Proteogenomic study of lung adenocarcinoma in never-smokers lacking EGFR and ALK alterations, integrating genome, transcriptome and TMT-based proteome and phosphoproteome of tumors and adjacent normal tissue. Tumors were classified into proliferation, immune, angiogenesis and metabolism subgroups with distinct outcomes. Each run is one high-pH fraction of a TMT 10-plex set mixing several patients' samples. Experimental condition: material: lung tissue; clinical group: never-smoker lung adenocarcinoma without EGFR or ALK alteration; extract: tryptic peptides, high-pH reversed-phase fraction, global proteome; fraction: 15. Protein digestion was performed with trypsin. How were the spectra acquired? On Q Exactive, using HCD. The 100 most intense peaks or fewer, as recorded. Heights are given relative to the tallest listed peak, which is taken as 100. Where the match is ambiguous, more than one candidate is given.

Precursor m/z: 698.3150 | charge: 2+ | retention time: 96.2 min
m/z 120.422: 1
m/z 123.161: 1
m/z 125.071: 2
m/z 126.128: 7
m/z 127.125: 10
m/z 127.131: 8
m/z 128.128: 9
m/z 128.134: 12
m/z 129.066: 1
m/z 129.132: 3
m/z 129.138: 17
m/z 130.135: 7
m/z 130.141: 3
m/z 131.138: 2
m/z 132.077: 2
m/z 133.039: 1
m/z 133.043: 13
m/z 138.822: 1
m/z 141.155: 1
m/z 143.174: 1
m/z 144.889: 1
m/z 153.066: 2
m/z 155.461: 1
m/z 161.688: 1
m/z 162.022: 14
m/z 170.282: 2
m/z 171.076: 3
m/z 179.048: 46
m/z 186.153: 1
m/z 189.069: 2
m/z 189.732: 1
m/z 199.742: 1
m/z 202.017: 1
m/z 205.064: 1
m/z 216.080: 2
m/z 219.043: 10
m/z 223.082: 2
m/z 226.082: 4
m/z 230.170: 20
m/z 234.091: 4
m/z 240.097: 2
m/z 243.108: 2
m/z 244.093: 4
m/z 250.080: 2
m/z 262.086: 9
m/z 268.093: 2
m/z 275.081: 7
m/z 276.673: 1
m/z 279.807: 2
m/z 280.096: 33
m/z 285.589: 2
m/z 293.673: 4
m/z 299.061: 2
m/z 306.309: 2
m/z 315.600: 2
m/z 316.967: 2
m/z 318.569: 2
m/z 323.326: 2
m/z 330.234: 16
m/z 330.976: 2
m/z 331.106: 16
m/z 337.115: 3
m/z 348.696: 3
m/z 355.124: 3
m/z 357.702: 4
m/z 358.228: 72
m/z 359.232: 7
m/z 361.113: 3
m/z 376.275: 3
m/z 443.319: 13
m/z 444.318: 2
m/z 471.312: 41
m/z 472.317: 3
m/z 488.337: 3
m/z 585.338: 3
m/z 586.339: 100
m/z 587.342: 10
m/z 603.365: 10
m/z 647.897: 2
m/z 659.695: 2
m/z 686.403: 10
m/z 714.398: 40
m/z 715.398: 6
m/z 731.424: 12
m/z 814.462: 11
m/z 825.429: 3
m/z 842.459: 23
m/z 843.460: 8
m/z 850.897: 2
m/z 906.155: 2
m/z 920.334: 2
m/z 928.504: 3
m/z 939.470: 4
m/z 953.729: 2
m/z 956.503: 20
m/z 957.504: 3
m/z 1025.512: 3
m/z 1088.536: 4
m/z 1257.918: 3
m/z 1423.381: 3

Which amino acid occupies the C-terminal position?
Cysteine, symbol C.

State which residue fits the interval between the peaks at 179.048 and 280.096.
With a residue mass of 101.048, threonine (T) matches the gap of 101.048.

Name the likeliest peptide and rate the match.
[TMT6plex]-QIDQQNC[Carbamidomethyl]TC[Carbamidomethyl] (99%)

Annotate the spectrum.
reporter ion = 126.128; reporter ion = 127.125; reporter ion = 127.131; reporter ion = 128.128; reporter ion = 128.134; reporter ion = 129.132; reporter ion = 129.138; reporter ion = 130.135; reporter ion = 130.141; reporter ion = 131.138; imm. C(cam) = 133.043; y1 = 179.048; cleaved tag = 230.170; int. QN = 243.108; int. DQ = 244.093; y2-H2O = 262.086; int. NC[Carbamidomethyl] = 275.081; y2 = 280.096; a1 = 330.234; b1 = 358.228; b1 iso1 = 359.232; a2 = 443.319; a2 iso1 = 444.318; b2 = 471.312; b2 iso1 = 472.317; b3 = 586.339; b3 iso1 = 587.342; a4 = 686.403; b4 = 714.398; b4 iso1 = 715.398; a5 = 814.462; b5-NH3 = 825.429; b5 = 842.459; b5 iso1 = 843.460; a6 = 928.504; b6-NH3 = 939.470; b6 = 956.503; b6 iso1 = 957.504